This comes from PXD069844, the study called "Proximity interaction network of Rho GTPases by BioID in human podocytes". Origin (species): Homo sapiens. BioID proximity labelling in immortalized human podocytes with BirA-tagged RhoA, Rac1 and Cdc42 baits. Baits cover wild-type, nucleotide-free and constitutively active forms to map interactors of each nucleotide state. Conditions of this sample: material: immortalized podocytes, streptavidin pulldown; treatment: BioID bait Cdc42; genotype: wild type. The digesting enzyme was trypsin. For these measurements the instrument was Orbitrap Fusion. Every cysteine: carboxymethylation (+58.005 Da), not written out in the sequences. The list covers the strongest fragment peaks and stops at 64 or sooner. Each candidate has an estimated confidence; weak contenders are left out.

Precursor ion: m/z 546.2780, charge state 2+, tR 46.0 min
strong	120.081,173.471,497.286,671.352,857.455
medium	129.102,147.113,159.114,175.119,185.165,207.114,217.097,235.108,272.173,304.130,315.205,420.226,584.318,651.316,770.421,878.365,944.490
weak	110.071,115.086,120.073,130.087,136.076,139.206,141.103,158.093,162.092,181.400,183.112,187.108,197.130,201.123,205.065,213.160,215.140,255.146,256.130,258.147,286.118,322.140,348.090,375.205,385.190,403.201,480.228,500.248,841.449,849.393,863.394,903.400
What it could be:
- FSSVSSPQPR, 99%
PTMs: none
Molecular formula: C47H74N14O16
Precursor error: +0.7 ppm
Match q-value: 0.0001
From protein: NHS-like protein 3 (NHSL3, Q9P206)
Taxon: Homo sapiens
Marked peaks: y6 671.352, F immonium 120.081, y8 857.455, y4 497.286, a2 207.114, b3-H2O 304.130, y5 584.318, y9 944.490, y7 770.421, b2 235.108, y1 175.119, y2 272.173, internal SV-CO 159.114, b2-H2O 217.097, y8-H2O^2 420.226, b4-H2O 403.201, y1-NH3 158.093, internal SV 187.108, b3 322.140, y2-NH3 255.146